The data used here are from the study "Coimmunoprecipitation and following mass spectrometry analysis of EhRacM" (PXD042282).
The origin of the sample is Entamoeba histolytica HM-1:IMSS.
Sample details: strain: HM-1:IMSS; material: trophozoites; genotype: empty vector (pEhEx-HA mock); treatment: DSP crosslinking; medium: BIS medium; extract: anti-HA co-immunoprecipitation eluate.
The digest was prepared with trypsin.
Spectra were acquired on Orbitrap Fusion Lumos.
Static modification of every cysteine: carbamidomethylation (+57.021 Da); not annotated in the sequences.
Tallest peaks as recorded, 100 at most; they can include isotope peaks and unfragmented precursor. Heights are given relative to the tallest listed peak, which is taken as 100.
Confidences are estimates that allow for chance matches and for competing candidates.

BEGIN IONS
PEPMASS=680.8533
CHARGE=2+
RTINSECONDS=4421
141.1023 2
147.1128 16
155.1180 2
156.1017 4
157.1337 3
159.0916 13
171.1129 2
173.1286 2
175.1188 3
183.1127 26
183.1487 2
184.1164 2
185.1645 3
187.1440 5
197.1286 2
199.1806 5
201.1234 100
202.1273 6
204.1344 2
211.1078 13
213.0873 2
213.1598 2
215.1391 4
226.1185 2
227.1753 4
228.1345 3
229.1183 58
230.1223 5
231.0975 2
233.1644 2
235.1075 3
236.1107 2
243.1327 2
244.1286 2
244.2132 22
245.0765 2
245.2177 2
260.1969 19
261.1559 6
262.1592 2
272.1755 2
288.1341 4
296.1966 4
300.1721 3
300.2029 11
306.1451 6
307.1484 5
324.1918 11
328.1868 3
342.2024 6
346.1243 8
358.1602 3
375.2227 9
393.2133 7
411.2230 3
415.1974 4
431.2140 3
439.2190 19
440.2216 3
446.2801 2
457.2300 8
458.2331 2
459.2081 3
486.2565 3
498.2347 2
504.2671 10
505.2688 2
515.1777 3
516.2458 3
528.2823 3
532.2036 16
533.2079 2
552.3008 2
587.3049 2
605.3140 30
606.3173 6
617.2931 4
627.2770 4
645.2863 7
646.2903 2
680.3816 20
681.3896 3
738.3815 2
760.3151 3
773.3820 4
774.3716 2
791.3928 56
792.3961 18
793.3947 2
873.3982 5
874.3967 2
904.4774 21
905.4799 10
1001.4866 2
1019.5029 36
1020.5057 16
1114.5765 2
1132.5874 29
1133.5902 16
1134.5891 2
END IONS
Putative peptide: EVLDIWTEDIK
Match confidence: 99%
Modifications: none
Formula: C62H97N13O21
Precursor mass error: -0.1 ppm
Explained intensity: 74%
Bonds covered: 9 of 10
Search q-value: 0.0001
Species: Entamoeba histolytica
Precursor neutral mass: 1359.692 Da
Peak labels: a2 (201.1234), b2 (229.1183), y6 (791.3928), y8 (1019.5029), y5 (605.3140), y9 (1132.5874), y7 (904.4774), y2 (260.1969), b4-H2O (439.2190), y6 isotope (792.3961), int. WTED (532.2036), y9 isotope (1133.5902), y8 isotope (1020.5057), y1 (147.1128), b2-H2O (211.1078), Imm-W (159.0916), b3-H2O (324.1918), y4 (504.2671), y7 isotope (905.4799), y3 (375.2227), b4 (457.2300), int. TED (346.1243), y5 isotope (606.3173), a2 isotope (202.1273), b3 (342.2024), b2 isotope (230.1223), int. DIW (415.1974), y6-H2O (773.3820), int. WT (288.1341), int. VL-CO (185.1645), b4-H2O isotope (440.2216), int. IW (300.1721), int. TEDI (459.2081), int. EDI (358.1602), int. VLD (328.1868), y4-H2O (486.2565), int. LDIW (528.2823), int. DIWT (516.2458), int. WTED isotope (533.2079), y9 2nd isotope (1134.5891), y4 isotope (505.2688), b6-H2O (738.3815), y9-H2O (1114.5765), y6-NH3 (774.3716), int. TE-H2O (213.0873), int. IW-CO (272.1755), y5-H2O (587.3049), y8-H2O (1001.4866), int. TE (231.0975), int. VL (213.1598), int. ED (245.0765), b5-H2O (552.3008), b4 isotope (458.2331), y6 2nd isotope (793.3947)